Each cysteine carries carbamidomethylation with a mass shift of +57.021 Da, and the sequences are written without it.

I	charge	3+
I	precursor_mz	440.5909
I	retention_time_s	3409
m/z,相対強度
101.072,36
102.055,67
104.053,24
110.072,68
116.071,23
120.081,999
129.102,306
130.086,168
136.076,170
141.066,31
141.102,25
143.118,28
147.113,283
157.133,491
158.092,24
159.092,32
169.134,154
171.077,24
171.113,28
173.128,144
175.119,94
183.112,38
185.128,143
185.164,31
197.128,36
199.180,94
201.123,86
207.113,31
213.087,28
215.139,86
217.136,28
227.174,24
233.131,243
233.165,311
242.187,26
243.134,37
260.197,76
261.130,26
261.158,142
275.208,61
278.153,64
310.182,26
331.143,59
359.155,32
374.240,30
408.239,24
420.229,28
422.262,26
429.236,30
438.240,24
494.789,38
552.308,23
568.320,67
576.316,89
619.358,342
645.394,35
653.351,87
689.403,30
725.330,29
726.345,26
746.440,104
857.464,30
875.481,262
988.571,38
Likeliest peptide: ALFLETEQLKK
Estimated probability: 0.99
Lower-ranked matches: none
Theoretical neutral mass: 1318.7497 Da
Cleavages seen: 7 of 10
Organism: Homo sapiens
Observed mass: 1318.751 Da
Order not fixed by the main ion series: A1-L2, E7-L9
Assignments: {"y1": 147.113, "y2": 275.208, "y5": 645.394, "y6": 746.440, "y7": 875.481, "y7(2+)": 438.240, "y8": 988.571, "y8(2+)": 494.789, "y9(2+)": 568.320, "b2": 185.128, "y1-H2O": 129.102, "y1-NH3": 130.086, "y7-H2O": 857.464, "y7-H2O(2+)": 429.236, "a2": 157.133, "LE-CO internal": 215.139, "LF-CO internal": 233.165, "LK internal": 242.187, "LE internal": 243.134, "LF internal": 261.158, "TEQ internal": 359.155, "Q immonium": 101.072, "E immonium": 102.055, "F immonium": 120.081}

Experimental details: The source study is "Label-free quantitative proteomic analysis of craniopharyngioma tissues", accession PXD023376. Taxon: Homo sapiens. Experimental condition: material: tumor tissue; clinical group: papillary craniopharyngioma. The protein sample was treated with trypsin for digestion. The peptide ions were fragmented by HCD; the mass spectrometer was Q Exactive Plus.